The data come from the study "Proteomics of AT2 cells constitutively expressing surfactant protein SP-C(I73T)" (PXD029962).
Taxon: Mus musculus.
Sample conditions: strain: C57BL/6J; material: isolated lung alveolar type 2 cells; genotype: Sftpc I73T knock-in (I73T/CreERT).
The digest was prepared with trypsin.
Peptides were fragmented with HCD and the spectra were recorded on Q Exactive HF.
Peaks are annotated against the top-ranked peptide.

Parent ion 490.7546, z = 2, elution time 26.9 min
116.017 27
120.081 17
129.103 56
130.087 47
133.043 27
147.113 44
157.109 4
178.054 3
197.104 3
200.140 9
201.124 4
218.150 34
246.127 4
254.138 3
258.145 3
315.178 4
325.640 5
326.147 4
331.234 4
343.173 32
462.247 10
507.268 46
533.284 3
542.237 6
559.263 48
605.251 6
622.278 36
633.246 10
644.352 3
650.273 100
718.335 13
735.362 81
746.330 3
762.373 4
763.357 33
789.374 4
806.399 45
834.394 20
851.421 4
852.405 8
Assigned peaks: {"b5": 650.273, "a6": 735.362, "y1-H2O": 129.103, "y1-NH3": 130.087, "a7": 806.399, "y1": 147.113, "a5": 622.278, "y2": 218.150, "b6": 763.357, "b3": 343.173, "Imm-C(cam)": 133.043, "b7": 834.394, "Imm-F": 120.081, "b5-NH3": 633.246, "y2-H2O": 200.140, "b5(2+)": 325.640, "y3": 331.234, "y2-NH3": 201.124, "a3": 315.178, "b3-NH3": 326.147, "b2-NH3": 197.104, "b6-NH3": 746.330}
Candidates, best first: {"RGEFC(cam)IAK": "99%"}
Molecular formula: C42H69N13O12S | Theoretical neutral mass: 979.4909 Da | Precursor mass error: +3.8 ppm | Matched intensity: 76% | Bond coverage: 4 of 7 | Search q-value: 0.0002 | Observed mass: 979.495 Da | Order taken from the database: R1-E3, F4-C5